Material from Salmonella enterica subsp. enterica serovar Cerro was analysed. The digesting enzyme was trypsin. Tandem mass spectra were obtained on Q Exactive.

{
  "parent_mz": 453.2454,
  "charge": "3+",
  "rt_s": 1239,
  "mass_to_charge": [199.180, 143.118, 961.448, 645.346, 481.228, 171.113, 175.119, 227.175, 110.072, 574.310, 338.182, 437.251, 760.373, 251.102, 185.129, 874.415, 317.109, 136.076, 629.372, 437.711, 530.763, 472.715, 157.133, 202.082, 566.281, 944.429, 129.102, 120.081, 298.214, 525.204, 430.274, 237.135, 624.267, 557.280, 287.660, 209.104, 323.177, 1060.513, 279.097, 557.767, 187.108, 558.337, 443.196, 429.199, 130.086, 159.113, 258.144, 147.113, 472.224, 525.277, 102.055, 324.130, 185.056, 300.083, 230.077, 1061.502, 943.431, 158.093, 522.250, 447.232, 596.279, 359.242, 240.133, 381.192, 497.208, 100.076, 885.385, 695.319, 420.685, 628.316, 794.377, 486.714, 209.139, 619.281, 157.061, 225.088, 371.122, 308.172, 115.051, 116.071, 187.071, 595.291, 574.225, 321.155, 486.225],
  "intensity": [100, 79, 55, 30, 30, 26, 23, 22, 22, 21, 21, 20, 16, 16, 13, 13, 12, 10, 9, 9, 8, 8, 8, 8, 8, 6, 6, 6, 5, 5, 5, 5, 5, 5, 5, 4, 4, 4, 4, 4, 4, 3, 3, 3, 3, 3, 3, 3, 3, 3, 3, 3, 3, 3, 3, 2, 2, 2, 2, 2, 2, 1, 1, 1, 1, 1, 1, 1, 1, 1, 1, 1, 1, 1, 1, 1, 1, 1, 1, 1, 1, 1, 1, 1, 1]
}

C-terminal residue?
Arginine (R)

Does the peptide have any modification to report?
None.

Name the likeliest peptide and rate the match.
IIAVSNDAHVYR 0.99

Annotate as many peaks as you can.
immonium H: 110.072
immonium Y: 136.076
internal-AV-28: 143.118
internal-IA-28: 157.133
y1-17: 158.093
internal-VS-28: 159.113
internal-AV: 171.113
y1: 175.119
internal-IA: 185.129
internal-DA: 187.071
internal-VS: 187.108
a2: 199.180
internal-SN: 202.082
internal-AH: 209.104
internal-HV-28: 209.139
b2: 227.175
internal-ND: 230.077
internal-HV: 237.135
internal-AVS-18: 240.133
internal-AVS: 258.144
y4^2+: 287.660
b3: 298.214
internal-AHV: 308.172
internal-SND: 317.109
y2-17: 321.155
y5^2+: 323.177
internal-DAH: 324.130
y2: 338.182
y7-17^2+: 429.199
y3: 437.251
y7^2+: 437.711
y8-18^2+: 472.224
y8-17^2+: 472.715
y8^2+: 481.228
y9-17^2+: 522.250
y9^2+: 530.763
y4-17: 557.280
y10-17^2+: 557.767
y10^2+: 566.281
y4: 574.310
y5-17: 628.316
y5: 645.346
y6: 760.373
y7: 874.415
y8-18: 943.431
y8-17: 944.429
y8: 961.448
y9: 1060.513

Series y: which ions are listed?
y1, y2, y3, y4, y5, y6, y7, y8, y9 and y10.

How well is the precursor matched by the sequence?
The calculated m/z is 453.2456, so the error is -0.5 ppm.

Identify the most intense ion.
The ion a2 gives the peak at m/z 199.180; it corresponds to the first 2 residues (II), charge 1+, minus CO.